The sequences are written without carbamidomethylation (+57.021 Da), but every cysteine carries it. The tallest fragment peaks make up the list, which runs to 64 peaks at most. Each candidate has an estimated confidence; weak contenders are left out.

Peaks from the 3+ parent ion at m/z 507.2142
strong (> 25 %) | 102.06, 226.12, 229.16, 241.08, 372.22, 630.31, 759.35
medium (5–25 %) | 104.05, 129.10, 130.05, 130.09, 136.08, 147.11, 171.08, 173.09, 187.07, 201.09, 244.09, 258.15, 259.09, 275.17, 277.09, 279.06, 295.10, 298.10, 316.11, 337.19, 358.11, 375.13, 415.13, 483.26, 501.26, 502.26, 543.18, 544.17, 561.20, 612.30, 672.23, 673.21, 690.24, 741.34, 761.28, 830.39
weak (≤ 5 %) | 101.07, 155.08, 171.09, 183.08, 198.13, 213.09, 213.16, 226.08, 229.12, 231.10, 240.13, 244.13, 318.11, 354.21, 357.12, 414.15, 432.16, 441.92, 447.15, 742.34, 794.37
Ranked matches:
- QDMGEEAEEEPQK - 0.99
Mods: none
Calculated mass: 1518.6144 Da
Explained intensity: 75%
From protein: Band 4.1-like protein 2 (EPB41L2, O43491)
Location: 836-848
Precursor neutral mass: 1518.621 Da
Order not shown by the fragments: Q1-D2
Assignments: 101.07: a1, 102.06: imm(E), 104.05: imm(M), 129.10: y1-H2O, 130.09: y1-NH3, 147.11: y1, 173.09: internal-EA-CO, 183.08: internal-EA-H2O, 187.07: internal-GE, 198.13: internal-PQ-CO, 201.09: internal-EA, 226.08: b2-H2O, 226.12: internal-PQ, 231.10: internal-EE-CO, 241.08: internal-EE-H2O, 244.09: b2, 258.15: y2-NH3, 259.09: internal-EE, 275.17: y2, 298.10: internal-GEE-H2O, 316.11: internal-GEE, 318.11: internal-MGE, 354.21: y3-H2O, 357.12: b3-H2O, 358.11: b3-NH3, 372.22: y3, 375.13: b3, 414.15: b4-H2O, 415.13: b4-NH3, 432.16: b4, 447.15: internal-MGEE, 483.26: y4-H2O, 501.26: y4, 543.18: b5-H2O, 544.17: b5-NH3, 561.20: b5, 612.30: y5-H2O, 630.31: y5, 672.23: b6-H2O, 673.21: b6-NH3, 690.24: b6, 741.34: y6-H2O, 759.35: y6, 761.28: b7, 830.39: y7

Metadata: The sample is from Homo sapiens. The sample: material: colorectal tissue, microdissected cells (FFPE); clinical group: adenoma. Peptides were produced with trypsin as the protease. The method of fragmentation was HCD.